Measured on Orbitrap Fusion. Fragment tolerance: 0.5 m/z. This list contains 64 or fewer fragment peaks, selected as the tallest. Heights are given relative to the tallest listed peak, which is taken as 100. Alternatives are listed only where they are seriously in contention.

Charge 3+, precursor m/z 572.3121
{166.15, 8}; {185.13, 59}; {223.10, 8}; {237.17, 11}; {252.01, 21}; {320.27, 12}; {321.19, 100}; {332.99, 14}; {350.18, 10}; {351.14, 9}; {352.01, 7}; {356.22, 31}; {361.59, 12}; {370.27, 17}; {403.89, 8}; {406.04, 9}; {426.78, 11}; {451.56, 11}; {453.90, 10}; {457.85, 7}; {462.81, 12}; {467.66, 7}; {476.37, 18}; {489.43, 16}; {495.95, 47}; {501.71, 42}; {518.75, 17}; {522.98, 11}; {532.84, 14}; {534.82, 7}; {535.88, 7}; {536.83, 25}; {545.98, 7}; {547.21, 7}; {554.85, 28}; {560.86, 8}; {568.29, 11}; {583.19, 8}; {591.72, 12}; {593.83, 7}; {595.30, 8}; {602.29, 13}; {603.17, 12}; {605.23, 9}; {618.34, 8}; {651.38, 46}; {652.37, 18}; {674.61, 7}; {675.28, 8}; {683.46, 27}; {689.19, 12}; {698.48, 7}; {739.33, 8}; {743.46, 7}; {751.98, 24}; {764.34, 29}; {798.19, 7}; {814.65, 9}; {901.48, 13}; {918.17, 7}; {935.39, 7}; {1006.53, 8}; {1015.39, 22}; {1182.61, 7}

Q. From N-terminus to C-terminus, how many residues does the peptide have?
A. 14 amino acid residues.

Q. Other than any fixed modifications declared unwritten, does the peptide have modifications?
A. Yes: a heavy SILAC label on K13 and a heavy SILAC label on R14.

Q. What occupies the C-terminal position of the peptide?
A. Arginine, R.

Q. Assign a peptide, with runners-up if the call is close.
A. LVHNVHNHITNDK[Label:13C(6)15N(2)]R[Label:13C(6)15N(4)] [confident, 99%]

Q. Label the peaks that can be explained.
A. y1 185.13, y2 321.19, y5 651.38, y6 764.34, y7 901.48, y7²⁺ 451.56, y8 1015.39, y11²⁺ 683.46, y12²⁺ 751.98, y12³⁺ 501.71, y13³⁺ 534.82, b3 350.18, b8²⁺ 476.37, b9²⁺ 532.84, b10²⁺ 583.19, y5 iso1 652.37

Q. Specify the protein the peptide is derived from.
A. Uncharacterized protein C14orf93 (C14orf93, Q9H972), residues 308 to 321.

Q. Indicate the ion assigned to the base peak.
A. The annotation at m/z 321.19 is y2, which stands for the last 2 residues (KR), charge 1+.

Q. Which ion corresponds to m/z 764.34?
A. The signal at m/z 764.34 is annotated y6: the last 6 residues (ITNDKR), charge 1+.

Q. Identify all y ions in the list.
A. y1, y2, y5, y6, y7, y8, y11, y12 and y13.